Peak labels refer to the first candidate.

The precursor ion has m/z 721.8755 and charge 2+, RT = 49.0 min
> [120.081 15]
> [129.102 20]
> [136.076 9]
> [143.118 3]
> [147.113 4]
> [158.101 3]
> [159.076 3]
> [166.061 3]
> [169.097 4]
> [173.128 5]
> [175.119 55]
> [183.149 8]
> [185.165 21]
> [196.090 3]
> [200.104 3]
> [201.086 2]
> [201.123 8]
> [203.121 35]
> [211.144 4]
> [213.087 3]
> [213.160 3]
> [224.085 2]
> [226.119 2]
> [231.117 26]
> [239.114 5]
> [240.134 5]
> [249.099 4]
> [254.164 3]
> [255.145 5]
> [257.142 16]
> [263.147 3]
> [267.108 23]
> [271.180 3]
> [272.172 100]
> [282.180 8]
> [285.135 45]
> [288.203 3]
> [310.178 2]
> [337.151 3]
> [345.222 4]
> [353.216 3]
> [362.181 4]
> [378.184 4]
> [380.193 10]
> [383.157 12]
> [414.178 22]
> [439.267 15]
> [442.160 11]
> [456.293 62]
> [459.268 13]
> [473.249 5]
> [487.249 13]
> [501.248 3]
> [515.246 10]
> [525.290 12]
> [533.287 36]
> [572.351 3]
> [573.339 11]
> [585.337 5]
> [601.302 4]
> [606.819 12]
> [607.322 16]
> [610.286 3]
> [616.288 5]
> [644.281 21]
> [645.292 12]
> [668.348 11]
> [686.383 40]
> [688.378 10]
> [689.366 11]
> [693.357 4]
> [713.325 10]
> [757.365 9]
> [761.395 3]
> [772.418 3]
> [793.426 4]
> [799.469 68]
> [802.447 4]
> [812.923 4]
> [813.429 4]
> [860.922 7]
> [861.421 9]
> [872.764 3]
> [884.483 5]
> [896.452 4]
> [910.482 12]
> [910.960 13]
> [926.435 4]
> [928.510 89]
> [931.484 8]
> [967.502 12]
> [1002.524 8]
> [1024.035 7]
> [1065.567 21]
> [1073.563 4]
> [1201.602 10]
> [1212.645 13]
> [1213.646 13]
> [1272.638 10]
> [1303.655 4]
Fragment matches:
y1: 175.12
y2: 288.20
y4: 456.29
y5: 585.34
y6: 686.38
y7: 799.47
y8: 928.51
y9: 1065.57
y9(2+): 533.29
y10: 1212.65
y10(2+): 606.82
b2: 231.12
b3: 378.18
b4: 515.25
b5: 644.28
b6: 757.37
y2-NH3: 271.18
y4-NH3: 439.27
a2: 203.12
a4: 487.25
a5: 616.29
int. PA: 169.10
int. HE-CO: 239.11
int. HE-H2O: 249.10
int. FH-CO: 257.14
int. HE: 267.11
int. PAI: 282.18
int. FH: 285.14
int. HEI-H2O: 362.18
int. HEI: 380.19
int. FHE: 414.18
imm. F: 120.08
y10(2+) M+1: 607.32
b5 M+1: 645.29
y10 M+1: 1213.65
Top candidate: MVFHEITEPAIR [0.99]
PTMs: none | Formula: C65H103N17O18S | Mass error: -1.6 ppm | Matched intensity: 60% | Backbone bonds with an ion: 9 of 11 | Protein match: DNA topoisomerase 1 (topA, P9WG49) | Taxon: Mycobacterium tuberculosis | Observed mass: 1441.736 Da | Residues the ladder does not order: M1-V2, P9-A10

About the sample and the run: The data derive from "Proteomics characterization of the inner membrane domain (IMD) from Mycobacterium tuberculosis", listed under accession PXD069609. Sample origin: Mycobacterium tuberculosis TBR27. The proteins had been digested by trypsin. Instrument | Q Exactive.